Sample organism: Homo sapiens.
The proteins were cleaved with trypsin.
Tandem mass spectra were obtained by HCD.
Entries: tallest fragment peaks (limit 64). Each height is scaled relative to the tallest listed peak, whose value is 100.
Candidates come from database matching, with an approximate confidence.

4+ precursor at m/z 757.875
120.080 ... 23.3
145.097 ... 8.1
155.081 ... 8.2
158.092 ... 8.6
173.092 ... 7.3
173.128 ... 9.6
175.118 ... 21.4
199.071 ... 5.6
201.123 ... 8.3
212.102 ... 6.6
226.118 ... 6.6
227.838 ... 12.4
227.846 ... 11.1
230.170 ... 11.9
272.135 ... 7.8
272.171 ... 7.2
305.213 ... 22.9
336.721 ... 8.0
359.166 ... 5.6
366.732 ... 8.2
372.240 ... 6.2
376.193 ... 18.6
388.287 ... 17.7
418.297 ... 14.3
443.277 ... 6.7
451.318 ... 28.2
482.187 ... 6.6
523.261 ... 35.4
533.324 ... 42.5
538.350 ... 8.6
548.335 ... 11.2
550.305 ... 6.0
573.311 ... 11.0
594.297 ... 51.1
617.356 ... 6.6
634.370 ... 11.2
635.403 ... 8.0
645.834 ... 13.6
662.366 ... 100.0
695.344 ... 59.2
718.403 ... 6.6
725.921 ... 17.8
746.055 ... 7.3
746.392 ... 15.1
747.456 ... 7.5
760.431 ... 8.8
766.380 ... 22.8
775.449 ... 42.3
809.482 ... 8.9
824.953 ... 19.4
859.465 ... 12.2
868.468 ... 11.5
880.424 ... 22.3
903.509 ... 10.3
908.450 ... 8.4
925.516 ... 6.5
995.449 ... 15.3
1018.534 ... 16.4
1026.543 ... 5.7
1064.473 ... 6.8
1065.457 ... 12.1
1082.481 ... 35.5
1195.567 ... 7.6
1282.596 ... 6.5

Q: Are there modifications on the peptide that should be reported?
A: Yes. Modification entry: a TMTpro tag on the N-terminus, a TMTpro tag on K7 and phosphorylation on S8.

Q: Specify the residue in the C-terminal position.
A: R = arginine.

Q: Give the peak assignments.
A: [(175.118, "y1"), (376.193, "y3"), (523.261, "y4"), (594.297, "y5"), (695.344, "y6"), (766.380, "y7"), (880.424, "y8"), (995.449, "y9"), (1082.481, "y10"), (1195.567, "y11"), (1282.596, "y12"), (418.297, "b1"), (533.324, "b2"), (662.366, "b3"), (775.449, "b4"), (903.509, "b5"), (1018.534, "b6"), (725.921, "b7(2+)"), (158.092, "y1-NH3"), (272.135, "y2-NH3"), (359.166, "y3-NH3"), (1064.473, "y10-H2O"), (1065.457, "y10-NH3"), (760.431, "b8-H3PO4(2+)"), (824.953, "b9-H3PO4(2+)"), (868.468, "b10-H3PO4(2+)"), (908.450, "b10-H2O(2+)"), (634.370, "a3"), (747.456, "a4"), (145.097, "int AT-CO"), (155.081, "int AT-H2O"), (173.092, "int AT"), (173.128, "int SL-CO"), (201.123, "int SL"), (548.335, "int DK[+304.2071]"), (120.080, "F immonium"), (305.213, "cleaved tag")]

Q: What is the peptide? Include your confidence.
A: [+304.2071]-LDELQDK[+304.2071]S[+79.9663]ESLSDNATAFSNR
Match confidence: high, 99%

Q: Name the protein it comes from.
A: Vesicle-associated membrane protein 4 (VAMP4, O75379), residues 81 to 101.

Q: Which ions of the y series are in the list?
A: y1, y3, y4, y5, y6, y7, y8, y9, y10, y11 and y12.

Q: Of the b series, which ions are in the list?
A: b1, b2, b3, b4, b5, b6 and b7.

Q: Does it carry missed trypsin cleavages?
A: The count is 1, after K7.